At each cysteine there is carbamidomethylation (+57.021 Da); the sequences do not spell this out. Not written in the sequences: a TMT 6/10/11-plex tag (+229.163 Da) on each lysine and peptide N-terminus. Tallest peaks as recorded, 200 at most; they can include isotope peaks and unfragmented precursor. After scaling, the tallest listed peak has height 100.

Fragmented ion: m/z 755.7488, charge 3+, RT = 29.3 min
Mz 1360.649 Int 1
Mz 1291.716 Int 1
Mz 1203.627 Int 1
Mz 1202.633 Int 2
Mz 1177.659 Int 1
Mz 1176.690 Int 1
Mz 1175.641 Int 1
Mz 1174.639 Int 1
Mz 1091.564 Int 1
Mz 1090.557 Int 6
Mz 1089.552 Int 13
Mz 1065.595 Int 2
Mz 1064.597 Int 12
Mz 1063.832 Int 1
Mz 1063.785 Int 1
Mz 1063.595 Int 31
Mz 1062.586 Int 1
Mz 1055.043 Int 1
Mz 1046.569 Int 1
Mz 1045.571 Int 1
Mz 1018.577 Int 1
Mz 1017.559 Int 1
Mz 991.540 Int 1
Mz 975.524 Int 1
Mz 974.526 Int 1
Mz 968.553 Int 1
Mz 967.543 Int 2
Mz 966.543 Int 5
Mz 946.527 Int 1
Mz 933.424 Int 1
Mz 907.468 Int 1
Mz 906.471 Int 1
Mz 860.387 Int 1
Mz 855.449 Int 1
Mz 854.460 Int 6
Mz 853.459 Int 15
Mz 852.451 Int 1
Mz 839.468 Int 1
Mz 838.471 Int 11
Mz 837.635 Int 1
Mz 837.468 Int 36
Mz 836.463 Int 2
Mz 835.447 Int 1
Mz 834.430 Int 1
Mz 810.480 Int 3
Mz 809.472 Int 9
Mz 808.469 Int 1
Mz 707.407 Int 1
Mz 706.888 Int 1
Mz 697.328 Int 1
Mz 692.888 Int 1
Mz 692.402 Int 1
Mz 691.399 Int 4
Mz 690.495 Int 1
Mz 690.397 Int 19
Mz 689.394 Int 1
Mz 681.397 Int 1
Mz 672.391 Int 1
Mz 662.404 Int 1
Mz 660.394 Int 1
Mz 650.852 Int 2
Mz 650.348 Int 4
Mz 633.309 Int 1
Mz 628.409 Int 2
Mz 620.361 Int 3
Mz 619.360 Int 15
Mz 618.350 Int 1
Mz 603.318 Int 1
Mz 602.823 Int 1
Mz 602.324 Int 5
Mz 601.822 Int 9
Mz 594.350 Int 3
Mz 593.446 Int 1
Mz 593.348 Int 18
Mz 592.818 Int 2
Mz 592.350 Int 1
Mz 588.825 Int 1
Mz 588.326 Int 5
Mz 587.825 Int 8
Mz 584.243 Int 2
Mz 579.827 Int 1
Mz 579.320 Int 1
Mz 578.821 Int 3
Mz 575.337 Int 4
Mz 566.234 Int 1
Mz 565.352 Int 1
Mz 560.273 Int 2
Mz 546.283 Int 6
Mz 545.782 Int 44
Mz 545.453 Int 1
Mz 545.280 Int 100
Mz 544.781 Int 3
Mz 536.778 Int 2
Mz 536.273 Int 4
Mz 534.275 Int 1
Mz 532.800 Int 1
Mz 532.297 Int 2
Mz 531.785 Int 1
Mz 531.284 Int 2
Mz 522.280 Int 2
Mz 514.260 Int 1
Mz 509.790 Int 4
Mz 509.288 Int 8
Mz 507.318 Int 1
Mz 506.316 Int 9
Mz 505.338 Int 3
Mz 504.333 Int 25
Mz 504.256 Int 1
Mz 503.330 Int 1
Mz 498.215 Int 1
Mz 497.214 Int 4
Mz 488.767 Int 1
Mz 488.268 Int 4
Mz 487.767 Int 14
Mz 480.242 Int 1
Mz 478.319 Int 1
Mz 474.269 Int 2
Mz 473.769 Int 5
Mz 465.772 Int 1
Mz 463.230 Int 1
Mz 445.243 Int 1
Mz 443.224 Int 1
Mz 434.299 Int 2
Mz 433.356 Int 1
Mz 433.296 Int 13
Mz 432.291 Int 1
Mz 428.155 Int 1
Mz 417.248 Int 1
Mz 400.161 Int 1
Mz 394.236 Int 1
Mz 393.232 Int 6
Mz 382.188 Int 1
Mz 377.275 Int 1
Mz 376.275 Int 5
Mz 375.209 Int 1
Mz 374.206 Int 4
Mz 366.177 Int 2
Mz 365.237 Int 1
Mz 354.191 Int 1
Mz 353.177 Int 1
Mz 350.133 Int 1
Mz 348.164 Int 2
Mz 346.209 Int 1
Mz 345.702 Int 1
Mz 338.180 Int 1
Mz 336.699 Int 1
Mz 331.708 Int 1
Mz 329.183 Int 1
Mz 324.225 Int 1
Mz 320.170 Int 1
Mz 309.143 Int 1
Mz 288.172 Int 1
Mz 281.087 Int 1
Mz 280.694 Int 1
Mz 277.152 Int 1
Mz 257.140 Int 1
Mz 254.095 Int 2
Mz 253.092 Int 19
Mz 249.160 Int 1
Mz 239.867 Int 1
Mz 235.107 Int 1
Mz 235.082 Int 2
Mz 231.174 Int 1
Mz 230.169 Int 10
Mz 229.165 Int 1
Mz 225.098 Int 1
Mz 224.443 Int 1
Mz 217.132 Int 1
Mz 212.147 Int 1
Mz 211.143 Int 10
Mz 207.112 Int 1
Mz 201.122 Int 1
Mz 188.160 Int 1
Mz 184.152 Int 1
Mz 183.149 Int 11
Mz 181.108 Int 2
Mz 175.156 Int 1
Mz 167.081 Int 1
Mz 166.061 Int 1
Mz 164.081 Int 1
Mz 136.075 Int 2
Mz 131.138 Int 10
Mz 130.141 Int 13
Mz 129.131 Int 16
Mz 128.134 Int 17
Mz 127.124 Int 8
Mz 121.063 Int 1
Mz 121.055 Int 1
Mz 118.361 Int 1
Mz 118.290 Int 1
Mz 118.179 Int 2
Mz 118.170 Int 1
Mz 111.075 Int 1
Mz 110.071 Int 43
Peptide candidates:
* YISPFHDIPLYADAGK: 99%
Chemical formula: C102[13C]8H163N21[15N]2O28
Mass error: -0.1 ppm
Matched intensity: 87%
Stretches of unproven order: none
Marked peaks:
376.275	y1+ +K
433.296	y2+ +G
504.333	y3+ +A
619.360	y4+ +D
345.702	y5++ +A
853.459	y6+ +Y
966.543	y7+ +L
1063.595	y8+ +P
532.297	y8++
1291.716	y10+ +DI
393.232	b1+ +Y
506.316	b2+ +I
593.348	b3+ +S
690.397	b4+ +P
837.468	b5+ +F
974.526	b6+ +H
487.767	b6++
1089.552	b7+ +D
545.280	b7++
1202.633	b8+ +I
601.822	b8++
650.348	b9++ +P
706.888	b10++ +L
336.699	y5-H2O++
835.447	y6-H2O+
575.337	b3-H2O+
672.391	b4-H2O+
536.273	b7-H2O++
592.818	b8-H2O++
365.237	a1+
478.319	a2+
565.352	a3+
662.404	a4+
809.472	a5+
946.527	a6+
1174.639	a8+
183.149	IP-CO internal
201.122	IS internal
207.112	YA-CO internal
211.143	IP internal
225.098	HD-CO internal
235.107	YA internal
249.160	LY-CO internal
253.092	HD internal
277.152	LY internal
324.225	IPL internal
350.133	YAD internal
366.177	HDI internal
374.206	PLY internal
382.188	PFH internal
400.161	FHD internal
445.243	ISPF internal
463.230	HDIP internal
497.214	PFHD internal
560.273	PLYAD internal
110.071	imm. H
136.075	imm. Y
230.169	intact tag
127.124	tag reporter
128.134	tag reporter
129.131	tag reporter
130.141	tag reporter
131.138	tag reporter
111.075	imm. H isotope
184.152	IP-CO internal isotope
212.147	IP internal isotope
231.174	intact tag isotope
254.095	HD internal isotope
375.209	PLY internal isotope
377.275	y1+ isotope
394.236	b1+ isotope
434.299	y2+ isotope
488.268	b6++ isotope
488.767	b6++ 2nd isotope
498.215	PFHD internal isotope
505.338	y3+ isotope
507.318	b2+ isotope
532.800	y8++ isotope
536.778	b7-H2O++ isotope
545.782	b7++ isotope
546.283	b7++ 2nd isotope
594.350	b3+ isotope
602.324	b8++ isotope
602.823	b8++ 2nd isotope
620.361	y4+ isotope
650.852	b9++ isotope
691.399	b4+ isotope
692.402	b4+ 2nd isotope
810.480	a5+ isotope
838.471	b5+ isotope
839.468	b5+ 2nd isotope
854.460	y6+ isotope
967.543	y7+ isotope
968.553	y7+ 2nd isotope
975.524	b6+ isotope
1064.597	y8+ isotope
1065.595	y8+ 2nd isotope
1090.557	b7+ isotope
1091.564	b7+ 2nd isotope
1175.641	a8+ isotope
1203.627	b8+ isotope

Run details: The material is from Gallus gallus. Protease for the digest: trypsin. Acquisition details: instrument Q Exactive Plus, fragmentation HCD.